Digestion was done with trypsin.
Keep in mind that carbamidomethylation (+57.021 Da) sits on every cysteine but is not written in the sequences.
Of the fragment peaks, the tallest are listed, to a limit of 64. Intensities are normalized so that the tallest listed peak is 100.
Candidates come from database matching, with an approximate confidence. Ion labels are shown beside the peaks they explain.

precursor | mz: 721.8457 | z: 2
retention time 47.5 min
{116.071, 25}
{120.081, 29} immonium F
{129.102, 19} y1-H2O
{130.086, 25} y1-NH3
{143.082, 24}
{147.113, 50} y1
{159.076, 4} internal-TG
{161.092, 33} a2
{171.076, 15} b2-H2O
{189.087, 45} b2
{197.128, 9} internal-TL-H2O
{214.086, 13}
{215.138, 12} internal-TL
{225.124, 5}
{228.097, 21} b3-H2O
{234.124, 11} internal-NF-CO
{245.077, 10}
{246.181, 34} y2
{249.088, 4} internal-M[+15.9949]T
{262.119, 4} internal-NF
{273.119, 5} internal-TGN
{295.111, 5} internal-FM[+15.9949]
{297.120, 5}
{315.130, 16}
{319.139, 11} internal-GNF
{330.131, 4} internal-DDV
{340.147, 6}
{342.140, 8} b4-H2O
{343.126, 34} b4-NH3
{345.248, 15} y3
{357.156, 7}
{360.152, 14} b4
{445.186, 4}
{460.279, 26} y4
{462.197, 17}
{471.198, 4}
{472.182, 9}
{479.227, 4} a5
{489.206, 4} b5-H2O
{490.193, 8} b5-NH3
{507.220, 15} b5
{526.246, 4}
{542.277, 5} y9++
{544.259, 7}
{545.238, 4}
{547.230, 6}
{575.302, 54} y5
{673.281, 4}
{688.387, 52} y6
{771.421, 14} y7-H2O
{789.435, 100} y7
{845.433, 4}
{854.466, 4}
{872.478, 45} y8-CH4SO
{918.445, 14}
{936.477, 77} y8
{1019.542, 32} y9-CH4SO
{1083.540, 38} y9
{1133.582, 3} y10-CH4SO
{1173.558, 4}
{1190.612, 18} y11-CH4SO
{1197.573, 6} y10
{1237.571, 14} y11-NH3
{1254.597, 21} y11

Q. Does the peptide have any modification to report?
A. Yes. To be listed: oxidation on M6.

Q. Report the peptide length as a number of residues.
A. Peptide length = 13 residues.

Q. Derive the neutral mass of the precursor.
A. A neutral mass of 1441.677 Da follows from (m/z − 1.00728) × 2.

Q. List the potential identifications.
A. STGNFM[+15.9949]TLDDVVK
Confidence: 99%
Lower-ranked matches: none in contention

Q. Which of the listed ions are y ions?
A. y1, y2, y3, y4, y5, y6, y7, y8, y9, y10 and y11.

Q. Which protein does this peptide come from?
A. leucine--tRNA ligase (SMACR_08166, A0A8S8ZKG9), residues 763 to 775.